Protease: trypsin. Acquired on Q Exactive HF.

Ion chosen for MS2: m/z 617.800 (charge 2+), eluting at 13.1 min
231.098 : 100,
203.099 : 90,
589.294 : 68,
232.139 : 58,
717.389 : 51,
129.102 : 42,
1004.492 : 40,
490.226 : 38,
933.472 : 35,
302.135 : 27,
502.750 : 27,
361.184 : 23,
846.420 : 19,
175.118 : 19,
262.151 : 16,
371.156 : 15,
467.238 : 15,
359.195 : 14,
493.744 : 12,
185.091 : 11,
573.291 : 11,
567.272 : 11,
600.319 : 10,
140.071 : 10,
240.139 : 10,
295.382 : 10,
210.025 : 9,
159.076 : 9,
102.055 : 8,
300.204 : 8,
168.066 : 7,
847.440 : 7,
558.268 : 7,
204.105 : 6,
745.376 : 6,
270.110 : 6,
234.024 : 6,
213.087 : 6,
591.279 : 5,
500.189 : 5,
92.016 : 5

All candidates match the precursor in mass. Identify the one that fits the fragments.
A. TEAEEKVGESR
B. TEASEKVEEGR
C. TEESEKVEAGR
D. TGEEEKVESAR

Chosen: B (TEASEKVEEGR). Totals of matched b and y ions: 9 for A, 16 for B, 6 for C and 3 for D.

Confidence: 99%
Peak annotations:
b2 231.098
a2 203.099
y5 589.294
y2 232.139
y6 717.389
y9 1004.492
y4 490.226
y8 933.472
b3 302.135
y9^2+ 502.750
y3 361.184
y7 846.420
y1 175.118
b4-H2O 371.156
y8^2+ 467.238
y6^2+ 359.195
y9-H2O^2+ 493.744
y10^2+ 567.272
AS internal 159.076
imm. E 102.055
y10-H2O^2+ 558.268
b7 745.376
b2-H2O 213.087
b5-H2O 500.189